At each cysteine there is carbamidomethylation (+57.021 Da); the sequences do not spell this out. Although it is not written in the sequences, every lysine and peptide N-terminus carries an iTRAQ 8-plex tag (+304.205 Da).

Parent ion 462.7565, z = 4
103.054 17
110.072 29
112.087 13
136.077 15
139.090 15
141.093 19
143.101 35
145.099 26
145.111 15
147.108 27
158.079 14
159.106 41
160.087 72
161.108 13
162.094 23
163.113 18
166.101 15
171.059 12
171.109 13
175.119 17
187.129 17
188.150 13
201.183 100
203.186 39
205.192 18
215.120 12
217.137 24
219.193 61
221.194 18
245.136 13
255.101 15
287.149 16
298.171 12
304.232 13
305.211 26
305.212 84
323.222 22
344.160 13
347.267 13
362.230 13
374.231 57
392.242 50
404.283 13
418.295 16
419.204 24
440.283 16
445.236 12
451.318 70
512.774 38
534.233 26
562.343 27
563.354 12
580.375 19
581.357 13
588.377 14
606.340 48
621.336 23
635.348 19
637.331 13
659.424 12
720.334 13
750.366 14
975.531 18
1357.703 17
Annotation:
451.318  y(1)
1357.703  y(8)
392.242  b(1)
606.340  b(3)
512.774  b(6)^2+
112.087  imm R-NH3
305.212  intact tag
Assignment: SVDFRDPFEK, 0.99
Modifications: only the fixed ones; Chemical formula: C70[13C]14H130N20[15N]2O24; Theoretical neutral mass: 1847.0039 Da; Mass error: -3.8 ppm; Intensity explained: 20%; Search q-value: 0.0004; Measured neutral mass: 1846.997 Da

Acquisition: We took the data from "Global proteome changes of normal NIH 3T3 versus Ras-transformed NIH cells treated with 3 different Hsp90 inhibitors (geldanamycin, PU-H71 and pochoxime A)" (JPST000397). Material from Mus musculus was analysed. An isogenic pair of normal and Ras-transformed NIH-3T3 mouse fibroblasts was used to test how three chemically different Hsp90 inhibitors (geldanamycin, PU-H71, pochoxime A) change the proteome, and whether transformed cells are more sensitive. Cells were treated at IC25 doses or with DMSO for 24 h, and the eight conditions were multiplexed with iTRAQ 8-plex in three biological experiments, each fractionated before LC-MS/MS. Experimental condition: material: cultured fibroblast cells; time: 24 h treatment; medium: DMEM with 10% fetal bovine serum; mixed in run: normal NIH-3T3 and Ras-transformed NIH-3T3 cells treated with vehicle (DMSO), geldanamycin, PU-H71 or pochoxime A. The digest was prepared with trypsin. What were the spectra measured on? TripleTOF 5600.